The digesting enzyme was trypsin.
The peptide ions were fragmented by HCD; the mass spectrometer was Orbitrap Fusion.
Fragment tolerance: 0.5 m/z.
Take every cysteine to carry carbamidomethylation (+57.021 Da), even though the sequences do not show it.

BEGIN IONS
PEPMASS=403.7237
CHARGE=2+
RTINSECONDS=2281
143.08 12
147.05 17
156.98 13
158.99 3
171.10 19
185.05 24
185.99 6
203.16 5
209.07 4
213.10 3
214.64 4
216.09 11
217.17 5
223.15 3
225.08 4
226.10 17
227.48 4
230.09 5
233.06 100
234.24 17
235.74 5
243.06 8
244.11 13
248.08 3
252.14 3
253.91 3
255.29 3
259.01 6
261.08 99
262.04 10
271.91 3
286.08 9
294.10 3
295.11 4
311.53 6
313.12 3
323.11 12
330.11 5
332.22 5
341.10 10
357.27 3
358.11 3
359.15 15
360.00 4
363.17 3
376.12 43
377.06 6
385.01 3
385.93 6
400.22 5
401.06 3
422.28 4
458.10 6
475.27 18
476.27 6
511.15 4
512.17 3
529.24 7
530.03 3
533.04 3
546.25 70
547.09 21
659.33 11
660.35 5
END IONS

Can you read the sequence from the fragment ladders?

The 2+ precursor at m/z 403.7237 corresponds to a neutral mass of 805.433 Da.

y series, read from the C-terminus, starting from water plus a proton (19.018):
y1 147.05: +128.03 = K/Q
y3 376.12: +229.07 = possibly D + N, or K/Q + T (order not shown)
y4 475.27: +99.15 = V
y5 546.25: +70.98 = A
y6 659.33: +113.08 = L/I
Step from the last y ion to MH+: 147.11 = F

Putting the steps together: FLAV[gap 229.07](K/Q). This is not a full sequence. I and L are not distinguished.

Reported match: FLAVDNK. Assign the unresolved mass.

Gap 229.07 -> DN (229.070)
Total: 805.433 Da calculated, 805.433 Da from the precursor.

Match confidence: 0.99
Matched peaks:
147.05 y1
376.12 y3
475.27 y4
546.25 y5
659.33 y6
332.22 b3
358.11 y3-H2O
359.15 y3-NH3
233.06 a2
244.11 y2-NH3 or b2-NH3
261.08 y2 or b2
360.00 y3-NH3+i
377.06 y3+i
476.27 y4+i
547.09 y5+i